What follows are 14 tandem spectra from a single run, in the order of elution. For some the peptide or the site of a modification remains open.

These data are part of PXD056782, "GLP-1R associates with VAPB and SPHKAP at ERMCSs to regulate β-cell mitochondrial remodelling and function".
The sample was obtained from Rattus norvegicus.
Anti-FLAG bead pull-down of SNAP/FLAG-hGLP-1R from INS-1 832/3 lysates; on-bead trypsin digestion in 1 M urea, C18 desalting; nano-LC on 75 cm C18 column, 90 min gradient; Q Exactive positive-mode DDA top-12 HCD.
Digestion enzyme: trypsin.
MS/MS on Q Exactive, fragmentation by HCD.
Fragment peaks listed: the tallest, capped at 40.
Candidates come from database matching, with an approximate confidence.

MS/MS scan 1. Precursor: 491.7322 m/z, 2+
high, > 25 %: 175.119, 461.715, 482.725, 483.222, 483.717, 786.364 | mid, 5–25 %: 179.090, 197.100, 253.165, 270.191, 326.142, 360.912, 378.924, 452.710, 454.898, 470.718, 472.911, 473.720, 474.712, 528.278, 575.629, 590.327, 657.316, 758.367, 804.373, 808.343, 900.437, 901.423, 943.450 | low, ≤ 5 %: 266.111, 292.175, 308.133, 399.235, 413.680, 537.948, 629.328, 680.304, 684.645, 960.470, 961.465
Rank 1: LREEEER plus a sodium ion in place of a proton (+21.982 Da), site not determined [high]
Marked peaks: {"175.119": "y1", "253.165": "b2-NH3", "270.191": "b2", "308.133": "y2-H2O", "326.142": "y2", "399.235": "b3", "482.725": "p-H2O++", "483.222": "p-NH3++", "528.278": "b4", "629.328": "a5", "657.316": "b5", "808.343": "b6"}

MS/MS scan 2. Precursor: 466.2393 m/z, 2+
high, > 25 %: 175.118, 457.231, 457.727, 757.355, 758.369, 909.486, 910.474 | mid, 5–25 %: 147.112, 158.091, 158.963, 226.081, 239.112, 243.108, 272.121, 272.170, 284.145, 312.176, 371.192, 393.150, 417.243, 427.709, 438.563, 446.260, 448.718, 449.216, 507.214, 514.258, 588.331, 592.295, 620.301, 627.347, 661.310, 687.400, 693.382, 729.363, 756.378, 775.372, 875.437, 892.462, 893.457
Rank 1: QNLEIHR with a sodium ion in place of a proton (+21.982 Da) (unlocalised) [high]
Marked peaks: {"158.091": "y1-NH3", "175.118": "y1", "226.081": "b2-NH3", "243.108": "b2", "312.176": "y2", "457.231": "p-H2O++", "457.727": "p-NH3++", "507.214": "b4", "620.301": "b5", "729.363": "a6", "757.355": "b6"}

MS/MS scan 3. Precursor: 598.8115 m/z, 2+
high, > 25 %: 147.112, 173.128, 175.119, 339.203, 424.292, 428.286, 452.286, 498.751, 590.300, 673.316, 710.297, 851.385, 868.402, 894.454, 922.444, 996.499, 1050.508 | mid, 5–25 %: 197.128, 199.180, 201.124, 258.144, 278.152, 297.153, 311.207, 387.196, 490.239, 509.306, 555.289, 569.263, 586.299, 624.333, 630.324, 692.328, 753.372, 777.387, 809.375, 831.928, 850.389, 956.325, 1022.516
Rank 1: SLKDEDVLQK + a sodium ion in place of a proton (+21.982 Da) (site open) [high]
Marked peaks: {"147.112": "y1", "173.128": "a2", "201.124": "b2", "258.144": "y2-NH3", "311.207": "b3-H2O", "490.239": "y8-NH3++", "498.751": "y8++", "555.289": "y9++", "590.300": "p-NH3++", "624.333": "y5", "710.297": "b6", "753.372": "y6", "809.375": "b7", "850.389": "y7-H2O", "851.385": "y7-NH3", "868.402": "y7", "894.454": "a8", "922.444": "b8", "996.499": "y8", "1022.516": "a9", "1050.508": "b9"}

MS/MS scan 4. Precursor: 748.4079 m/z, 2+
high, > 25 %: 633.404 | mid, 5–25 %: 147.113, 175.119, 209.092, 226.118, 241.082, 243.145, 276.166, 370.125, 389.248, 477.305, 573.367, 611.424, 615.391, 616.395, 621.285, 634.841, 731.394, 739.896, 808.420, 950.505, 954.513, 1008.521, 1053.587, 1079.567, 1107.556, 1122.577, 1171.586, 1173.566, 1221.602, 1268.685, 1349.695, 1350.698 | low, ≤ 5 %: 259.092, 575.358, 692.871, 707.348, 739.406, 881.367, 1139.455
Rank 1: AGVNTVTTLVENKK and a sodium ion in place of a proton (+21.982 Da), position not fixed by the fragments [low]
Marked peaks: {"147.113": "y1", "389.248": "y3", "634.841": "y11++", "739.406": "p-H2O++", "739.896": "p-NH3++", "954.513": "y8", "1053.587": "y9", "1079.567": "a11", "1107.556": "b11", "1221.602": "b12", "1268.685": "y11", "1349.695": "b13", "1350.698": "b13 M+1"}

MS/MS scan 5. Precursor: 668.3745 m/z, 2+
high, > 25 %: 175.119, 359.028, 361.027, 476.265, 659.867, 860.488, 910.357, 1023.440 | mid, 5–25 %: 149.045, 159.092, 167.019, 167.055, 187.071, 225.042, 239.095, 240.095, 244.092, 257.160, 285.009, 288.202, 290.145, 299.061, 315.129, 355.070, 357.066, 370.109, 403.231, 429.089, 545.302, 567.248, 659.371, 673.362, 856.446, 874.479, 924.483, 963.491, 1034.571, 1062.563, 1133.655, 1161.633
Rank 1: QYK[Trimethyl]GIIDCVVR [high]
Marked peaks: {"175.119": "y1", "257.160": "y2-NH3", "476.265": "y4", "659.371": "p-H2O++", "659.867": "p-NH3++", "860.488": "b7", "874.479": "y8", "963.491": "b8", "1034.571": "a9", "1062.563": "b9", "1161.633": "b10"}

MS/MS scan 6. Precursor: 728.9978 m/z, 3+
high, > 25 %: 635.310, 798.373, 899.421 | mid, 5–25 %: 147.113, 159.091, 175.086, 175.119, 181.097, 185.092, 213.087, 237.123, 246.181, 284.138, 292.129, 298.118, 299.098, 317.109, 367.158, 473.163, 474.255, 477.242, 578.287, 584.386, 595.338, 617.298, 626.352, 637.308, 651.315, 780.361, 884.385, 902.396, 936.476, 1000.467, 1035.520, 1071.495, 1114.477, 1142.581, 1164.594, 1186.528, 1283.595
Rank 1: [Carbamyl]-GSESSKPWPDATTYGTGSASR [high]
Marked peaks: {"159.091": "W immonium", "175.119": "y1", "185.092": "internal-PD-CO", "213.087": "internal-PD", "284.138": "internal-PW", "299.098": "b3-H2O", "317.109": "b3", "473.163": "b5-H2O", "477.242": "y5", "578.287": "y6", "617.298": "y7-H2O", "635.310": "y7", "780.361": "y8-H2O", "798.373": "y8", "884.385": "b8-H2O", "899.421": "y9", "902.396": "b8", "1000.467": "y10", "1071.495": "y11", "1114.477": "b10", "1186.528": "y12", "1283.595": "y13"}

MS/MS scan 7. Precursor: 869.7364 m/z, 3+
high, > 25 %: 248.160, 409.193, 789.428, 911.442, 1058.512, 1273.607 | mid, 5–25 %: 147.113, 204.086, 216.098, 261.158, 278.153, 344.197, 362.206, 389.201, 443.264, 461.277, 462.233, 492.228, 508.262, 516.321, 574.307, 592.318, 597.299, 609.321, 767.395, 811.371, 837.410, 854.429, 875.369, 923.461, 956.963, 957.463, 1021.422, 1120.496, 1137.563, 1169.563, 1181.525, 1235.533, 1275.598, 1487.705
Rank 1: KLGGDGS[Phospho]PTQVDVSQFGSFKEDTK [high]
Marked peaks: {"147.113": "y1", "216.098": "internal-SQ", "248.160": "y2", "462.233": "b10-H3PO4++", "492.228": "y4", "597.299": "b7-H3PO4", "767.395": "y6", "837.410": "y7-NH3", "854.429": "y7", "875.369": "b9-H2O", "911.442": "y8", "923.461": "b10-H3PO4", "956.963": "y17++", "957.463": "y17++ M+1", "1021.422": "b10", "1058.512": "y9", "1120.496": "b11", "1137.563": "b12-H3PO4", "1169.563": "y10-NH3", "1235.533": "b12", "1273.607": "y11", "1487.705": "y13"}

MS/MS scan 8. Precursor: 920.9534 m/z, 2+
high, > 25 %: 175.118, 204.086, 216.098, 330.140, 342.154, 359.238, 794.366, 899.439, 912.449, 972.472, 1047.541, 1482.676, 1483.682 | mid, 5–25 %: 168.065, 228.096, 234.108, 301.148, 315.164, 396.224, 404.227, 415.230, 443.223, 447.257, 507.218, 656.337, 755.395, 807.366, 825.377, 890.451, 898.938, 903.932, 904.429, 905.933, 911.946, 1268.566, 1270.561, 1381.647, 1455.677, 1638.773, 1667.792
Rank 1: SQNIITDSSSLNAEAIR, carrying a sodium ion in place of a proton (+21.982 Da) at an undetermined site [low]
Marked peaks: {"175.118": "y1", "216.098": "b2", "315.164": "internal-SLN", "330.140": "b3", "359.238": "y3", "415.230": "a4", "443.223": "b4", "656.337": "y6-NH3", "794.366": "b7", "911.946": "p-H2O++", "912.449": "p-NH3++", "1047.541": "y10", "1268.566": "y12-NH3", "1381.647": "y13-NH3", "1482.676": "b14", "1483.682": "b14 M+1"}

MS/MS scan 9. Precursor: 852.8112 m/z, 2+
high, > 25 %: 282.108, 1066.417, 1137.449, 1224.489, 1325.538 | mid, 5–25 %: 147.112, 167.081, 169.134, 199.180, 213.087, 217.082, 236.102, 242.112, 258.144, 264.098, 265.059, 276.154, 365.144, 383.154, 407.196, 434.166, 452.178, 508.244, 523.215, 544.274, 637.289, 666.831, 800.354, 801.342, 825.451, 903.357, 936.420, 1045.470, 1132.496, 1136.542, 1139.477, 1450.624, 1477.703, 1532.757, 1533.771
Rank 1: S[Phospho]PDTSAYCYETMEK [high]
Marked peaks: {"147.112": "y1", "167.081": "b2-H3PO4", "213.087": "internal-PD", "217.082": "internal-DT", "258.144": "y2-H2O", "265.059": "b2", "276.154": "y2", "282.108": "b3-H3PO4", "383.154": "b4-H3PO4", "407.196": "y3", "452.178": "y7++", "508.244": "y4", "637.289": "y5", "800.354": "y6", "903.357": "y7", "1066.417": "y8", "1137.449": "y9", "1224.489": "y10", "1325.538": "y11"}

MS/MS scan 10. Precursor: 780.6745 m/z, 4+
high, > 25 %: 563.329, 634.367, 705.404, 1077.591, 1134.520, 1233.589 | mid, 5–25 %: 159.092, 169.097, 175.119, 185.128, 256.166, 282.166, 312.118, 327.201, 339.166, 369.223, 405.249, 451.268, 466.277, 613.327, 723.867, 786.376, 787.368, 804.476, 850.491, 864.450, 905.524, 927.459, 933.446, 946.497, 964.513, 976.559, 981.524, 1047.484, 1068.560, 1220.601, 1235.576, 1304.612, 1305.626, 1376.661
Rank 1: GTDGKPPPLTLPASTPAPTETLATVAAPPPPR selected as M+1 [high]
Marked peaks: {"169.097": "internal-PA", "175.119": "y1", "185.128": "internal-LA", "282.166": "y5++", "369.223": "y3", "405.249": "internal-PPPL", "466.277": "y4", "563.329": "y5", "634.367": "y6", "705.404": "y7", "804.476": "y8", "905.524": "y9", "946.497": "b10-H2O", "964.513": "b10", "976.559": "y10", "1077.591": "b11"}

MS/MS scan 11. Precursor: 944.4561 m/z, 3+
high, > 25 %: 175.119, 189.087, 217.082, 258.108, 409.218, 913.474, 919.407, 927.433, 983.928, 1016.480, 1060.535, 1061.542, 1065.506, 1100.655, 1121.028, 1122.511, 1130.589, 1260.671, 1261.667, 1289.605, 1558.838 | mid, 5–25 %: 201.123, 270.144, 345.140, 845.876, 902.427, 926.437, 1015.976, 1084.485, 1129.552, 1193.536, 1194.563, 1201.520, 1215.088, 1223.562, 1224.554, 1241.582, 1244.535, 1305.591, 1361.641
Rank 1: STVDGLQVTQLNVDHTAENEDELFR selected as M+1 [high]
Marked peaks: {"175.119": "y1", "189.087": "b2", "270.144": "b3-H2O", "1015.976": "y17++", "1016.480": "y17++ M+1", "1065.506": "y18++", "1121.028": "y19-NH3++", "1122.511": "y9", "1129.552": "y19++", "1223.562": "y10"}

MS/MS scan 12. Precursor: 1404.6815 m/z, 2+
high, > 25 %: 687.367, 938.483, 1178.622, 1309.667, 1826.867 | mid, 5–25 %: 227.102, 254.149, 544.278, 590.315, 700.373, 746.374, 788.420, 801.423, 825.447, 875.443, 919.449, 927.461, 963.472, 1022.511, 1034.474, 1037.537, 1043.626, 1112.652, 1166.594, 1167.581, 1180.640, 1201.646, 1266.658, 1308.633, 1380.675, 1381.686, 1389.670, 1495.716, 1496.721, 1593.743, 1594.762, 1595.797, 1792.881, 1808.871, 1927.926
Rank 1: ISASSTFTSVPSTGLSMMFSTPIDNTK selected as M+1 [high]
Marked peaks: {"254.149": "b3-H2O", "590.315": "y5", "687.367": "y6", "788.420": "y7", "875.443": "y8", "963.472": "y18++", "1022.511": "y9", "1808.871": "y17-H2O", "1826.867": "y17"}

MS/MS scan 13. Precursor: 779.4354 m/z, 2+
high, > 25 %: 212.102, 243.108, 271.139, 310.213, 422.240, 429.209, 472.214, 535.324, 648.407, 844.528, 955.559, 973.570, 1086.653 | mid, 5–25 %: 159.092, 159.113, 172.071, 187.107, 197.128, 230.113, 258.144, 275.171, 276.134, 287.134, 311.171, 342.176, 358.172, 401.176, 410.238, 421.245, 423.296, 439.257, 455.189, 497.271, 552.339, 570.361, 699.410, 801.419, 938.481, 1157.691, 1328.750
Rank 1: [Carbamyl]-SVGNAIEPVILFQK [high]
Marked peaks: {"172.071": "internal-GN", "197.128": "internal-PV", "212.102": "b2-H2O", "230.113": "b2", "243.108": "internal-GNA", "258.144": "y2-NH3", "271.139": "internal-VGN", "275.171": "y2", "276.134": "internal-FQ", "287.134": "b3", "310.213": "internal-PVI", "342.176": "internal-VGNA", "401.176": "b4", "422.240": "y3", "423.296": "internal-PVIL", "439.257": "internal-IEPV", "455.189": "b5-NH3", "472.214": "b5", "535.324": "y4", "570.361": "internal-PVILF", "648.407": "y5", "844.528": "y7", "955.559": "y8-H2O", "973.570": "y8", "1086.653": "y9", "1157.691": "y10", "1328.750": "y12"}

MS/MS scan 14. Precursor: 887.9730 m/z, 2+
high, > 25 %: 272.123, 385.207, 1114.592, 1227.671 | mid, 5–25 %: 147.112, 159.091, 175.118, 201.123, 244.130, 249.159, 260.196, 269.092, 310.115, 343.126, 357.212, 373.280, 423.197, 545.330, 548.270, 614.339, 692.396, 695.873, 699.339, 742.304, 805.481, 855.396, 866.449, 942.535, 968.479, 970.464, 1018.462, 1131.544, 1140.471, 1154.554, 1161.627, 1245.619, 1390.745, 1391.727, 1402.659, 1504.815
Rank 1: [Carbamyl]-DILYIGDHIFGDILK [high]
Marked peaks: {"147.112": "y1", "244.130": "a2", "260.196": "y2", "272.123": "b2", "310.115": "internal-GDH", "357.212": "a3", "373.280": "y3", "385.207": "b3", "423.197": "internal-IGDH", "545.330": "y5", "548.270": "b4", "614.339": "y11++", "692.396": "y6", "695.873": "y12++", "805.481": "y7", "942.535": "y8", "970.464": "b8", "1114.592": "y10", "1227.671": "y11", "1390.745": "y12", "1402.659": "b12"}